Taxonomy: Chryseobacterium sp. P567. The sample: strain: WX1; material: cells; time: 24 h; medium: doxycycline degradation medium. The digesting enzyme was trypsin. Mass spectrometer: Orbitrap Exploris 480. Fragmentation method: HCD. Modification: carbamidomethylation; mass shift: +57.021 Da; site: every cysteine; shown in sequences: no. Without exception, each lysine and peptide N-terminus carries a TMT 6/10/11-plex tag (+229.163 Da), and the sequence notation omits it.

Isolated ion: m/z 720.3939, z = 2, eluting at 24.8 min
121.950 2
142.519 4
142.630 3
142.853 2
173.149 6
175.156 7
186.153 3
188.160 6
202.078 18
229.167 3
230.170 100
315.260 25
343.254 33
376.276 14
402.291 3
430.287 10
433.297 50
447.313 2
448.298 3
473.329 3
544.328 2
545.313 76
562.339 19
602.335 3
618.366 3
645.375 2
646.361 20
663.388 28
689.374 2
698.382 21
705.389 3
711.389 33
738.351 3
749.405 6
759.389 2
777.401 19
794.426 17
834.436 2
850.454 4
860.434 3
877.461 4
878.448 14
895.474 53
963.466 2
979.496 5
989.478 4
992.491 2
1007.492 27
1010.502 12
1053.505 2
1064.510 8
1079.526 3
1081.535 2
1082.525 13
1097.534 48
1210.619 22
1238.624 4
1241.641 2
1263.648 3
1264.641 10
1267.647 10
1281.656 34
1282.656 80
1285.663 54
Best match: LSDTMTEGK - secure, 99%
Modifications: only the fixed ones | Calculated monoisotopic mass: 1438.7743 Da | Error: -0.7 ppm | Matched intensity: 66% | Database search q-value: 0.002
Peak identities:
- y(1), 376.276
- y(2), 433.297
- y(3), 562.339
- y(4), 663.388
- y(5), 794.426
- y(6), 895.474
- y(7), 1010.502
- y(8), 1097.534
- b(1), 343.254
- b(2), 430.287
- b(3), 545.313
- b(4), 646.361
- b(5), 777.401
- b(6), 878.448
- b(7), 1007.492
- b(8), 1064.510
- y(3)-H2O, 544.328
- y(4)-H2O, 645.375
- y(6)-H2O, 877.461
- y(7)-H2O, 992.491
- y(8)-H2O, 1079.526
- b(5)-H2O, 759.389
- b(6)-H2O, 860.434
- b(7)-H2O, 989.478
- a(1), 315.260
- a(2), 402.291
- a(4), 618.366
- a(5), 749.405
- a(6), 850.454
- a(7), 979.496
- parent-H2O²⁺, 711.389
- cleaved tag, 230.170